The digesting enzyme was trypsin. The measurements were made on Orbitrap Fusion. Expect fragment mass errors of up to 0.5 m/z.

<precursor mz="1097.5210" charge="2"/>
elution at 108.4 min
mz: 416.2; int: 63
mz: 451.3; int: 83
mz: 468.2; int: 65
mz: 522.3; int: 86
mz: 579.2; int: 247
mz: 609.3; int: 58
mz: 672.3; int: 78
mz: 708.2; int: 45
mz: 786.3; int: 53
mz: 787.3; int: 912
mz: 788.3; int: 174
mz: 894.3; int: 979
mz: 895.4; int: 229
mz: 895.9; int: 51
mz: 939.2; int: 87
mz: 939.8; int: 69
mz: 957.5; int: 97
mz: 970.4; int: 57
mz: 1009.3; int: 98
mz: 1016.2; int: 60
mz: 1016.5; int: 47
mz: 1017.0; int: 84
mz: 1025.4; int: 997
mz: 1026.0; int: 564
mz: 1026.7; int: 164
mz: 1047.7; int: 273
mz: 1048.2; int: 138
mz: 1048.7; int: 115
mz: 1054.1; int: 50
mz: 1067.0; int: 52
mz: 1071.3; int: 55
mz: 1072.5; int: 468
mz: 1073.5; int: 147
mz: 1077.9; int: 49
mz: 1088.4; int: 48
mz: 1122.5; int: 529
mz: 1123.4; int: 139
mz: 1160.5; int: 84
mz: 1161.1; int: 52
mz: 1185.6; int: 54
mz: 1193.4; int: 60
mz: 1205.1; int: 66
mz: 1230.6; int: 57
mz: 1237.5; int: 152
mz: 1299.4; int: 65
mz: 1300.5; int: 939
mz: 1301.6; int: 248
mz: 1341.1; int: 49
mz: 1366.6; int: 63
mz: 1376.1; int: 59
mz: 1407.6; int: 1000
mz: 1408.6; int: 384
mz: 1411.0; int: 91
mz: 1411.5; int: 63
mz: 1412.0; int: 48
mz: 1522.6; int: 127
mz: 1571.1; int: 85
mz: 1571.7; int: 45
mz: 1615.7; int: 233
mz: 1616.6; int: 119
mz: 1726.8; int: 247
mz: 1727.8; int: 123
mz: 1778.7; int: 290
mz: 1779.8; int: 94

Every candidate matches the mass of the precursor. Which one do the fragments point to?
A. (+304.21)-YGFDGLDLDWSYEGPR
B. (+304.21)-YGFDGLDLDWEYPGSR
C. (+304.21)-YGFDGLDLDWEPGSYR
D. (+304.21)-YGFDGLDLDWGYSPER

The answer is B, (+304.21)-YGFDGLDLDWEYPGSR. Totals of matched b and y ions: 15 for A, 19 for B, 17 for C and 15 for D.

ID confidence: 99%
Ions assigned: y4 = 416.2 | b1 = 468.2 | y5 = 579.2 | b3 = 672.3 | y6 = 708.2 | b4 = 787.3 | b4 M+1 = 788.3 | y7 = 894.3 | y7 M+1 = 895.4 | b6 = 957.5 | y8 = 1009.3 | b7 = 1072.5 | b7 M+1 = 1073.5 | prec-H2O^2 = 1088.4 | y9 = 1122.5 | y9 M+1 = 1123.4 | b8 = 1185.6 | y10 = 1237.5 | b9 = 1300.5 | b9 M+1 = 1301.6 | y12 = 1407.6 | y12 M+1 = 1408.6 | y13 = 1522.6 | b11 = 1615.7 | b11 M+1 = 1616.6 | y15 = 1726.8 | y15 M+1 = 1727.8 | b12 = 1778.7 | b12 M+1 = 1779.8